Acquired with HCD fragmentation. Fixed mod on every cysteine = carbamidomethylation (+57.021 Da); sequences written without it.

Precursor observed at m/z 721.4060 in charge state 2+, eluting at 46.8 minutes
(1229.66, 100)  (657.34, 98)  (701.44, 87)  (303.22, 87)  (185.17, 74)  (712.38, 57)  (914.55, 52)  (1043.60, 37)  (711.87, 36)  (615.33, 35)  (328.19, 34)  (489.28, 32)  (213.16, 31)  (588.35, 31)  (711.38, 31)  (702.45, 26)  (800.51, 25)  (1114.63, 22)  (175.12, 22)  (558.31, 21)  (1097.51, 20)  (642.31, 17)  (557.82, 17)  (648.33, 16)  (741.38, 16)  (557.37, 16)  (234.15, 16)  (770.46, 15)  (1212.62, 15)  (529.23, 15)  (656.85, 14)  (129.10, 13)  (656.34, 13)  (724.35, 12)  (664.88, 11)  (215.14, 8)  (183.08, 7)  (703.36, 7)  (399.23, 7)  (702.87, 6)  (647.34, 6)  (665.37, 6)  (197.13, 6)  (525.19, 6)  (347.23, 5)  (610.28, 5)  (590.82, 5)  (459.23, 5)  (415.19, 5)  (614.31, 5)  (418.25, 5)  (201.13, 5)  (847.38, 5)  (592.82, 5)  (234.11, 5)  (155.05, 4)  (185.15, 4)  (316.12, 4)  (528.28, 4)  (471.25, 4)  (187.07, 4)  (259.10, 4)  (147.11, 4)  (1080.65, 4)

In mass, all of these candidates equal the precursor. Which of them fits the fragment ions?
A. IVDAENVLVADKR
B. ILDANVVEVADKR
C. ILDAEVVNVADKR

A

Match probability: 0.99
Assignments: 175.12: y(1)+ | 303.22: y(2)+ | 418.25: y(3)+ | 489.28: y(4)+ | 588.35: y(5)+ | 701.44: y(6)+ | 800.51: y(7)+ | 914.55: y(8)+ | 1043.60: y(9)+ | 1114.63: y(10)+ | 557.82: y(10)++ | 1229.66: y(11)+ | 615.33: y(11)++ | 213.16: b(2)+ | 328.19: b(3)+ | 399.23: b(4)+ | 528.28: b(5)+ | 642.31: b(6)+ | 741.38: b(7)+ | 1212.62: y(11)-NH3+ | 724.35: b(7)-NH3+ | 185.17: a(2)+ | 187.07: DA internal | 316.12: DAE internal | 415.19: VDAE internal